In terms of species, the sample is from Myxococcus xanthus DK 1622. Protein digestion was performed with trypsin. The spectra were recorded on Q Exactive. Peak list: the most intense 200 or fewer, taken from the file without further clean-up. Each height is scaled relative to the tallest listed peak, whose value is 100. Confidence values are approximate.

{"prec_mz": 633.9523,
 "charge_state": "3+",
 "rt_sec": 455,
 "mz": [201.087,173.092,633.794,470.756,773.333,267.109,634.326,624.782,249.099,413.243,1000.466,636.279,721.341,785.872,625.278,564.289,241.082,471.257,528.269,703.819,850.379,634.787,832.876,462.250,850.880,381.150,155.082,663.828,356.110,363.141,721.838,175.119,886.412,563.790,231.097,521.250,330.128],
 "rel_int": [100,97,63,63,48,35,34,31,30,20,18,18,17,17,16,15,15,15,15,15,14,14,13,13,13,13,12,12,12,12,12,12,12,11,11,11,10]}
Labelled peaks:
201.087 → b2
173.092 → a2
470.756 → y8 2+
413.243 → y7 2+
721.341 → y13 2+
471.257 → y8 2+ isotope
528.269 → y9 2+
850.379 → y15 2+
850.880 → y15 2+ isotope
663.828 → y12 2+
721.838 → y13 2+ isotope
175.119 → y1
563.790 → y10 2+
330.128 → b3
Possible identities:
#1 AEEEDAEADDSGRPRPR, confident, 99%
Mods: none
Precursor error: -0.2 ppm
Matched intensity: 46%
Bond coverage: 9 of 16
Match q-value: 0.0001
Protein: Lipoprotein (MXAN_1539, Q1DC33)
Protein positions: 251-267
Organism: Myxococcus xanthus